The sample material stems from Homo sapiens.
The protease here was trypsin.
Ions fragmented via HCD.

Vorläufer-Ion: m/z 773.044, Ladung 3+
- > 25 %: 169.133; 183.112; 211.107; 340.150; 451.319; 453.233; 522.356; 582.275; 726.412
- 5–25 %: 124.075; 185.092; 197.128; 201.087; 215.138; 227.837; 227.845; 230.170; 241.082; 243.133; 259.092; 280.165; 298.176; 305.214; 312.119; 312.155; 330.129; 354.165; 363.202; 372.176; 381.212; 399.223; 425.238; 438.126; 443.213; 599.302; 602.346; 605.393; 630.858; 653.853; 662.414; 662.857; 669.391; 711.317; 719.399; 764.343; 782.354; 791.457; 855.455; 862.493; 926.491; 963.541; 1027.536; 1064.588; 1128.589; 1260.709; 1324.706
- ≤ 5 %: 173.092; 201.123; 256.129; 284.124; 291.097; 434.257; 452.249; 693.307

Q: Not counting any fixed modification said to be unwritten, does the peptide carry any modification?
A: Yes. Mods: acetylation on the N-terminus, phosphorylation on S1, oxidation on M16 and a TMTpro tag on K18.

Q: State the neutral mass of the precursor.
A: 2316.110 Da. Working: subtract the proton mass 1.00728 from the m/z, then multiply by 3.

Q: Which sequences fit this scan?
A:
  [+42.0106]-S[+79.9663]VELEEALPVTTAEGM[+15.9949]AK[+304.2071] [99%]

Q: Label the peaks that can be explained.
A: 169.133 PV-CO internal | 173.092 TA internal | 183.112 VT-H2O internal | 197.128 PV internal | 201.087 EA internal | 201.123 VT internal | 211.107 b2-H3PO4+ | 215.138 EL-CO internal | 241.082 EE-H2O internal | 243.133 EL internal | 259.092 EE internal | 280.165 PVT-H2O internal | 298.176 PVT internal | 305.214 tag ion | 312.119 EEA-H2O internal | 330.129 EEA internal | 340.150 b3-H3PO4+ | 354.165 ELE-H2O internal | 372.176 ELE internal | 399.223 PVTT internal | 438.126 b3+ | 443.213 LEEA internal | 451.319 y1+ | 453.233 b4-H3PO4+ | 522.356 y2+ | 582.275 b5-H3PO4+ | 599.302 PVTTAE internal | 605.393 y3-CH4SO+ | 630.858 y10-CH4SO++ | 653.853 y10-H2O++ | 662.414 y4-CH4SO+ | 662.857 y10++ | 669.391 y3+ | 711.317 b6-H3PO4+ | 719.399 y11++ | 726.412 y4+ | 782.354 b7-H3PO4+ | 791.457 y5-CH4SO+ | 855.455 y5+ | 862.493 y6-CH4SO+ | 926.491 y6+ | 963.541 y7-CH4SO+ | 1027.536 y7+ | 1064.588 y8-CH4SO+ | 1128.589 y8+ | 1260.709 y10-CH4SO+ | 1324.706 y10+

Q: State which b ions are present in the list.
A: b3.

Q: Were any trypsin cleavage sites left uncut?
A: Count: 0.